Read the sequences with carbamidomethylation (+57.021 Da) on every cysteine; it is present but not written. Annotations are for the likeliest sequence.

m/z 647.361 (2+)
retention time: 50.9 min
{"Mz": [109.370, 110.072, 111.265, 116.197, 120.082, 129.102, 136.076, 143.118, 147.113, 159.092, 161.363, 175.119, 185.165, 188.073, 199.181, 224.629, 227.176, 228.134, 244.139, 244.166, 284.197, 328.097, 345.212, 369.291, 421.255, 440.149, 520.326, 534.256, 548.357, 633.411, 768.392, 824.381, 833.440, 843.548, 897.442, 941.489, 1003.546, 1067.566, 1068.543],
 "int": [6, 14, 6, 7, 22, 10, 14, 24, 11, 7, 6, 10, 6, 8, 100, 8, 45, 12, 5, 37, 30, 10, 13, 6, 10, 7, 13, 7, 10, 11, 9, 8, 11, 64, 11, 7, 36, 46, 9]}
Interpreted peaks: 129.10 y1-H2O, 136.08 imm. Y, 147.11 y1, 199.18 a2, 227.18 b2, 244.17 y2, 284.20 b3, 345.21 y3, 440.15 internal-EYM(ox), 768.39 y6, 833.44 y7-CH4SO, 897.44 y7, 1003.55 y9-CH4SO
Peptide call: ILGIEYM(ox)ITPK, 99%
Modified residues: oxidation on M7; Chemical formula: C60H100N12O17S; Backbone bonds with an ion: 7 of 10; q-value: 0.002; Protein's organism: Sordaria macrospora; Precursor neutral mass: 1292.707 Da; Stretches of unproven order: Y6-I8

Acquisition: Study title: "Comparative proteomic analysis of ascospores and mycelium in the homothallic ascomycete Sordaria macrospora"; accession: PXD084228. Sample organism: Sordaria macrospora. Digestion of the proteins employed trypsin. Spectra were acquired by HCD fragmentation; the instrument was Q Exactive HF.